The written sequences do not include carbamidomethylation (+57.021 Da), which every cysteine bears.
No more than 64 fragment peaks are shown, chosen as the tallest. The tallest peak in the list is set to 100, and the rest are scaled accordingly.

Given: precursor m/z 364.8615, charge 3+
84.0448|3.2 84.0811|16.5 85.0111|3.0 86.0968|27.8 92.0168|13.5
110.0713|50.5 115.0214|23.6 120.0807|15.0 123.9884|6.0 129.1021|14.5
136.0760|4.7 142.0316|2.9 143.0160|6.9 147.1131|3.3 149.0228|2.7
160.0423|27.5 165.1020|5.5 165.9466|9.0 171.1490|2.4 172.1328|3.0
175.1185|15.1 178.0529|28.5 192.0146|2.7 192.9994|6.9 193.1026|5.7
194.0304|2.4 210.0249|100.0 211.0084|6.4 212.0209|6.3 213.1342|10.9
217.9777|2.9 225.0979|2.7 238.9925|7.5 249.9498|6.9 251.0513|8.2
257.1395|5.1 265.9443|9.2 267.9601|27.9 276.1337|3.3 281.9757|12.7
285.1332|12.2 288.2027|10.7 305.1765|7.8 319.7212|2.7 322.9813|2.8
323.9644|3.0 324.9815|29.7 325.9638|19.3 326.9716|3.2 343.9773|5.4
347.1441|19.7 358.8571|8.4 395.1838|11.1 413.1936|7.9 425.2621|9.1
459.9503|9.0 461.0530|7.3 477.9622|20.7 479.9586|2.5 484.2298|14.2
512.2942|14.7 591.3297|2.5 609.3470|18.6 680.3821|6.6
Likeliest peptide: HFQAPSHIR
Confidence: confident, 99%
Competing matches: none close
Chemical formula: C49H73N17O12; Calculated monoisotopic mass: 1091.5625 Da; Precursor mass error: +0.2 ppm; Backbone bonds with an ion: 7 of 8; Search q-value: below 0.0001; From protein: GEO07453p1 (RpL26, Q9VVU2); Species: Drosophila melanogaster; Measured neutral mass: 1091.563 Da
Ions assigned: 110.0713 -> immonium H | 86.0968 -> immonium L/I | 609.3470 -> y5 | 175.1185 -> y1 | 120.0807 -> immonium F | 512.2942 -> y4 | 484.2298 -> b4 | 285.1332 -> b2 | 395.1838 -> b3-18 | 213.1342 -> y3^2 | 288.2027 -> y2 | 425.2621 -> y3 | 358.8571 -> precursor-18^3 | 413.1936 -> b3 | 305.1765 -> y5^2 | 680.3821 -> y6 | 257.1395 -> a2 | 84.0448 -> immonium Q-17 | 591.3297 -> y5-18

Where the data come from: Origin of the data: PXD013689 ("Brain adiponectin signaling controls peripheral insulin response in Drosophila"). Source species: Drosophila melanogaster. Anti-Myc µMACS immunoprecipitation from whole larval lysate, SDS elution, trypsin digestion, nanoLC-MS/MS on EASY-nLC 1000 with Q Exactive Plus; Mascot/Proline identification, spectral-count quantification with an edgeR negative-binomial test. The sample: material: whole larvae lysate; extract: anti-Myc immunoprecipitation. Protease: trypsin.